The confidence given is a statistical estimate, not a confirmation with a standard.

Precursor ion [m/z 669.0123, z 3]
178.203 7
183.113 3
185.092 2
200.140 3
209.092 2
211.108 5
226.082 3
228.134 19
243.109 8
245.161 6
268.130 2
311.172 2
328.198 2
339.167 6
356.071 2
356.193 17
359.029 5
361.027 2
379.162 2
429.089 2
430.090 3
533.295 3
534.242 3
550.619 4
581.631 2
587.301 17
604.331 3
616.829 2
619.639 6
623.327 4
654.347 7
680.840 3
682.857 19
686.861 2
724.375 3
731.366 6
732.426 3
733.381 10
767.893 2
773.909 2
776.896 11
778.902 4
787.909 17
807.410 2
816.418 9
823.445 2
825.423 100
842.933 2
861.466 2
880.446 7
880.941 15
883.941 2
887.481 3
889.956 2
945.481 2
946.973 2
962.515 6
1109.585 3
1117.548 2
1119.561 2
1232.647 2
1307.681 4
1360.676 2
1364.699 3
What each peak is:
825.423: y16^2
682.857: y13^2
228.134: b2
587.301: y6-NH3
356.193: b3
880.941: y17-NH3^2
776.896: y15^2
733.381: y14^2
816.418: y16-H2O^2
243.109: int. NQ
654.347: y12^2
880.446: y17-H2O^2
339.167: b3-NH3
962.515: y9
211.108: b2-NH3
550.619: y16^3
1307.681: y12
1364.699: y13
1109.585: y10
604.331: y6
732.426: y7
200.140: a2
533.295: y5
724.375: y14-H2O^2
328.198: a3
767.893: y15-H2O^2
945.481: y9-NH3
861.466: y8
185.092: int. PS
Call: LNQPSTGPTFTEKAKDTLG
Probability correct: 99%
Close rivals: -
Modified residues: none
Error: -0.7 ppm
Backbone bonds with an ion: 12 of 18
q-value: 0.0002
Protein match: Uncharacterized protein (LOC112287689, A0A7I4A3M9)
Protein positions: 400-418

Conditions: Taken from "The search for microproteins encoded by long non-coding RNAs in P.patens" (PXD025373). Material from Physcomitrium patens was analysed. Sample details: material: gametophore; extract: endogenous peptides. Protease digestion: not performed. Which instrument and fragmentation? Q Exactive HF and HCD.